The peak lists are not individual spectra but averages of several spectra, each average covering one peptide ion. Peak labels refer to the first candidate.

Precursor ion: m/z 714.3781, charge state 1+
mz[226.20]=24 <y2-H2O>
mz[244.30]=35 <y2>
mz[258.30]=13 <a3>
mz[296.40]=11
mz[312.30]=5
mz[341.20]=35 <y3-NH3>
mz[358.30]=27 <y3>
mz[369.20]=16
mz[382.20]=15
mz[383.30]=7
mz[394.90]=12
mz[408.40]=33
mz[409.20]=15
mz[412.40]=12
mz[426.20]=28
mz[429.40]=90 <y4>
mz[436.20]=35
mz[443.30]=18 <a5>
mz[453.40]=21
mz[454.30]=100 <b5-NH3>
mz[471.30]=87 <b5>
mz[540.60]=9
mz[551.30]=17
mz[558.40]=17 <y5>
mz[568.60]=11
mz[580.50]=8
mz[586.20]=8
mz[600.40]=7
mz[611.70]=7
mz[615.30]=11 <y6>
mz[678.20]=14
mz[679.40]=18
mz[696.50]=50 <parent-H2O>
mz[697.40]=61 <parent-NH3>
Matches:
#1 VGEANPK [99%]
Molecular formula: C30H51N9O11
Calculated monoisotopic mass: 713.3708 Da
Explained intensity: 65%
Protein: Carbonic anhydrase 1 (CA1, P00915)
Protein's organism: Homo sapiens

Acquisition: The specimen is from Homo sapiens. Peptides were fragmented with CID. Fragments were measured at unit resolution, so match them within 0.5 m/z.